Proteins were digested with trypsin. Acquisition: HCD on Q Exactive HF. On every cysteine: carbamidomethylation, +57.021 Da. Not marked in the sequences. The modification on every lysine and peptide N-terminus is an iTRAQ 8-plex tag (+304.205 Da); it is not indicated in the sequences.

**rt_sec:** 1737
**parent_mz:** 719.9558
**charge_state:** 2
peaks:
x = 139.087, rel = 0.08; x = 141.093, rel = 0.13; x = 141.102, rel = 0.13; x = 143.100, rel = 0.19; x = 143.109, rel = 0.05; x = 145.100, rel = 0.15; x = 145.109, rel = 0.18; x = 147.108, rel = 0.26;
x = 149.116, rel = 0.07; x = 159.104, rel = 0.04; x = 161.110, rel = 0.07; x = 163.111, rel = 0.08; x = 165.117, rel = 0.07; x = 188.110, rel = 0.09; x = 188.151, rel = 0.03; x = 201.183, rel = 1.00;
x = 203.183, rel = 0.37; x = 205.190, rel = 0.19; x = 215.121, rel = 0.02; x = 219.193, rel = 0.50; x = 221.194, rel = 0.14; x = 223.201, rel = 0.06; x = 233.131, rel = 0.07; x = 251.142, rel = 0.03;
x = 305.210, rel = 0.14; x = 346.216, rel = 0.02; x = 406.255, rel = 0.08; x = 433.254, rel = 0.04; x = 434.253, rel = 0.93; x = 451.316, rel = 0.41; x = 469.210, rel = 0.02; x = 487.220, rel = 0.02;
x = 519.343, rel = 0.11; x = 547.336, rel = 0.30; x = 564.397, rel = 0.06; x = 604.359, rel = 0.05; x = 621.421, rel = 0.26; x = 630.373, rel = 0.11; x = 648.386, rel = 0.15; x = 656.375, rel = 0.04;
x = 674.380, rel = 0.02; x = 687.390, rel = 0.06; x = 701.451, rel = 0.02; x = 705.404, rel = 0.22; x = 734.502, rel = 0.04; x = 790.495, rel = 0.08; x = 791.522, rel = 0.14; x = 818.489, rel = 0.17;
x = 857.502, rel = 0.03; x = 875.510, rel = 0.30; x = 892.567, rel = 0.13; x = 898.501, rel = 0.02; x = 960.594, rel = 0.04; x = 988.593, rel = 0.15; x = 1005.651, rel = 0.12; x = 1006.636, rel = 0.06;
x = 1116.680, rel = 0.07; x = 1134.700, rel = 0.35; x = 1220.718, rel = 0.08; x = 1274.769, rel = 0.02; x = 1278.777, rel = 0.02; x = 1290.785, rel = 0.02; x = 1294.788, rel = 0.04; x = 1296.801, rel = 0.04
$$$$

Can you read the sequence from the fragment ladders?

Converting the precursor at m/z 719.9558 (2+) to neutral mass gives 1437.897 Da.

y series | from C-terminus | start H2O + H+ (19.018):
y1 451.316: +432.298 = K(+304.21)
y2 564.397: +113.081 = L/I
y3 621.421: +57.024 = G
y4 734.502: +113.081 = L/I
y5 791.522: +57.020 = G
y6 892.567: +101.045 = T
y7 1005.651: +113.084 = L/I
From the last y ion up to MH+: 433.25 = E with the terminal +304.21

b ladder (N-terminus first), start = proton (1.007):
b1 434.253: +433.246 = E with the terminal +304.21
b2 547.336: +113.083 = L/I
b3 648.386: +101.050 = T
b4 705.404: +57.018 = G
b5 818.489: +113.085 = L/I
b6 875.510: +57.021 = G
b7 988.593: +113.083 = L/I
What remains between the final b ion and the whole peptide (MH+, less water)? 432.30 = K(+304.21)

The peptide ELTGLGLK is the match, with a theoretical mass of 1437.902 Da. The mass differences alone cannot distinguish L from I.

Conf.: 99%
Ion assignments:
| m/z | ion |
|---|---|
| 305.21 | tag ion |
| 406.26 | a1 |
| 434.25 | b1 |
| 451.32 | y1 |
| 519.34 | a2 |
| 547.34 | b2 |
| 564.40 | y2 |
| 621.42 | y3 |
| 630.37 | b3-18 |
| 648.39 | b3 |
| 687.39 | b4-18 |
| 705.40 | b4 |
| 734.50 | y4 |
| 790.50 | a5 |
| 791.52 | y5 |
| 818.49 | b5 |
| 857.50 | b6-18 |
| 875.51 | b6 |
| 892.57 | y6 |
| 960.59 | a7 |
| 988.59 | b7 |
| 1005.65 | y7 |